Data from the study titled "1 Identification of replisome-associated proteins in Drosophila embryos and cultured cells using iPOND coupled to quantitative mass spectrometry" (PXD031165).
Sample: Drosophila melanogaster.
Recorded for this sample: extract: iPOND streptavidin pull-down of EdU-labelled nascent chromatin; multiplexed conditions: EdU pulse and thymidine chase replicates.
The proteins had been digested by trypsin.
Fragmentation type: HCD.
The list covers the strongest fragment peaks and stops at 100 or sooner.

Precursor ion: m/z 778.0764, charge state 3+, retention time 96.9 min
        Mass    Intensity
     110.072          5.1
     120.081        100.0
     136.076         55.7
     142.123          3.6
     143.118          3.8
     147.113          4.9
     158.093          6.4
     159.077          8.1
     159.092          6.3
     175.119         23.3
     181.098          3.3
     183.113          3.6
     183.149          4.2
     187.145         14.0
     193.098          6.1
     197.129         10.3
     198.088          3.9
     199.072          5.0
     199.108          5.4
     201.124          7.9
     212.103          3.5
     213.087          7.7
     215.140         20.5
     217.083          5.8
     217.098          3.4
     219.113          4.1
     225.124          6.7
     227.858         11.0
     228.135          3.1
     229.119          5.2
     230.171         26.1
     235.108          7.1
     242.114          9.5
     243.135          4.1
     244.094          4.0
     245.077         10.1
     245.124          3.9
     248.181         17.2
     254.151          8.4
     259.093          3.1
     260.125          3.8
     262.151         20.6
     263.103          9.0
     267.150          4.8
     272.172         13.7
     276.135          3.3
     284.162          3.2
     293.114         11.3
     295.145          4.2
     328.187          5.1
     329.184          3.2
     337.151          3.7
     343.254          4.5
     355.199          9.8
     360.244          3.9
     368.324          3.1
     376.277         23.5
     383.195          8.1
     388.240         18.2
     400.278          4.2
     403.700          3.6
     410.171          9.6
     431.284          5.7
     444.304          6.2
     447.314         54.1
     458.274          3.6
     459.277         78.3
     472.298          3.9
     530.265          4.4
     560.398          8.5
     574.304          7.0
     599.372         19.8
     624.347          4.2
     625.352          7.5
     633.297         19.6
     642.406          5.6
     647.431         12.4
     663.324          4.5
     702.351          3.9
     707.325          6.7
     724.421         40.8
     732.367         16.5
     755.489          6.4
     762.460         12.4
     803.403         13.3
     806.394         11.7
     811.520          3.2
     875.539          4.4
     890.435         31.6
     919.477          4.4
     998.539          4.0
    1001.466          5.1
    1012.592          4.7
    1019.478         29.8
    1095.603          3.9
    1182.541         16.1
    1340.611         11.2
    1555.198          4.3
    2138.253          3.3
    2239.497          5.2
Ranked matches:
- [TMT6plex]-SAAPC[Trioxidation]VLFFDELDSIAK[TMT6plex] 0.90
Mods: a TMT 6/10/11-plex tag on the N-terminus, trioxidation on C5 and a TMT 6/10/11-plex tag on K17
Formula: C99[13C]8H168N20[15N]2O33S
Backbone bonds with an ion: 11 of 16
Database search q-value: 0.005
Neutral mass: 2331.207 Da
Residues the ladder does not order: S1-A2, P4-C5, F8-E11
Matched peaks: 120.08 = immonium F | 230.17 = tag ion | 360.24 = a(2) | 376.28 = y(1) | 388.24 = b(2) | 410.17 = internal-FFD | 431.28 = a(3) | 447.31 = y(2) | 459.28 = b(3) | 560.40 = y(3) | 647.43 = y(4) | 707.33 = b(5) | 762.46 = y(5) | 806.39 = b(6) | 875.54 = y(6) | 919.48 = b(7)